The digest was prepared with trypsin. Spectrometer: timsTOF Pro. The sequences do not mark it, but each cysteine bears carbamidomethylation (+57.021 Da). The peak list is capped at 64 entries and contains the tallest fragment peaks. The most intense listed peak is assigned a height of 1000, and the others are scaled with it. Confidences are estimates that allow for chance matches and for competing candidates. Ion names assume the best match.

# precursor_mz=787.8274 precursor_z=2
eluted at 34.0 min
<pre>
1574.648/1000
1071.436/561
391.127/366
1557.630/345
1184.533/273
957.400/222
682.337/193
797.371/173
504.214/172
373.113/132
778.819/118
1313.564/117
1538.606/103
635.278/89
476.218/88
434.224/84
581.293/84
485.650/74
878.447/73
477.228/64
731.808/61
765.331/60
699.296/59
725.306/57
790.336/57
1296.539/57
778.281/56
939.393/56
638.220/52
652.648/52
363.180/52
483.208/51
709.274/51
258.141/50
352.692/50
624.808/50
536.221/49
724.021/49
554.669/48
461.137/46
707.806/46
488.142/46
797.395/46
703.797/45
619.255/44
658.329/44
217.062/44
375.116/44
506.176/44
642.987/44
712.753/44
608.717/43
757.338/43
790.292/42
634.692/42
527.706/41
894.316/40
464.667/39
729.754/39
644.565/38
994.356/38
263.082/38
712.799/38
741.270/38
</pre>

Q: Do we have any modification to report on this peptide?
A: No, none to report.

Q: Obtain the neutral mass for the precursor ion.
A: 1573.640 Da, found by subtracting 1.00728 from the m/z and multiplying the difference by 2.

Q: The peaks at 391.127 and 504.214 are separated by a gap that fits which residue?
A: Spacing 113.087 -> leucine or isoleucine (L/I), residue mass 113.084.

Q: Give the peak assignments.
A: 434.224 [y4+] | 581.293 [y5+ +F] | 682.337 [y6+ +T] | 797.371 [y7+ +D] | 957.400 [y8+ +C] | 1071.436 [y9+ +N] | 536.221 [y9++] | 1184.533 [y10+ +L] | 1313.564 [y11+ +E] | 707.806 [y12++ +T] | 391.127 [b3+ +CTE] | 504.214 [b4+ +L] | 778.281 [b6+ +NC] | 994.356 [b8+ +DT] | 258.141 [y2-H2O+] | 939.393 [y8-H2O+] | 527.706 [y9-NH3++] | 1296.539 [y11-NH3+] | 699.296 [y12-NH3++] | 373.113 [b3-H2O+] | 476.218 [a4+] | 778.819 [p-H2O++] | 1574.648 [p+]

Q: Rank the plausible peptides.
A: {"CTELNCDTFASEK": "99%"}

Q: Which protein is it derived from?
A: Si:ch211-241f5.3 (LOC110538685, A0A8C7QK14, Oncorhynchus mykiss), residues 264 to 276 (not unique: other genes encoding it, 4).

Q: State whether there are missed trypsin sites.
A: The peptide contains none.

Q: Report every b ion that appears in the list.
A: b3, b4, b6 and b8.

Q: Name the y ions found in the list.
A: y4, y5, y6, y7, y8, y9, y10, y11 and y12.